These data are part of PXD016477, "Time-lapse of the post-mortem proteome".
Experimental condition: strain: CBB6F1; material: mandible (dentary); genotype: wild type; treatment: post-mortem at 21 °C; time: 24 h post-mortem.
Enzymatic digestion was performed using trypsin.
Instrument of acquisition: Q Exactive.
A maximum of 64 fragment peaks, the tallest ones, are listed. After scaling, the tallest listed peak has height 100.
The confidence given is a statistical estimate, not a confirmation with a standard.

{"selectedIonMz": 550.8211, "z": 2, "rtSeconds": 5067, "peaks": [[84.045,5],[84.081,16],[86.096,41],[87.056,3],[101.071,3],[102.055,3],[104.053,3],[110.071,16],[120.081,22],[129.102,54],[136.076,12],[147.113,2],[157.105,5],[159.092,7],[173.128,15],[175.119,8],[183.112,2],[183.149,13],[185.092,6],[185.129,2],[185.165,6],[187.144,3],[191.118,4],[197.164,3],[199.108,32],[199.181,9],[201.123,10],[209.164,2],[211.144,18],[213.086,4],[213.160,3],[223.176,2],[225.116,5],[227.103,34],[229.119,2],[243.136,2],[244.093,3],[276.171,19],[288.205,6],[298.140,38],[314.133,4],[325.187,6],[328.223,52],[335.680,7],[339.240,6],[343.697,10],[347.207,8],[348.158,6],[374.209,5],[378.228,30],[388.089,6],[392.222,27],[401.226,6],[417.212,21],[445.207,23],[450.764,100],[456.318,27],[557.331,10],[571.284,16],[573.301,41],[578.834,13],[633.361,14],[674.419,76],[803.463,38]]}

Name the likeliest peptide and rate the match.
ISPEAFKPLV
Confidence: 98%

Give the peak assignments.
Imm-E-18 84.05
Imm-K-17 84.08
Imm-L/I 86.10
Imm-E 102.06
Imm-F 120.08
a2 173.13
b2-18 183.11
b2 201.12
y2-18 213.16
internal PEA 298.14
internal SPE 314.13
y3 328.22
internal KPL 339.24
internal AFK 347.21
internal PEAF 445.21
y8^2 450.76
y4 456.32
internal PEAFK 573.30
y6 674.42
y7 803.46

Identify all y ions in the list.
y3, y4, y6, y7 and y8.

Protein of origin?
Decorin (Dcn, P28654), residues 115 to 124.

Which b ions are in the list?
b2.

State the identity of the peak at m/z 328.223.
The m/z 328.223 peak is y3, meaning the last 3 residues (PLV), charge 1+.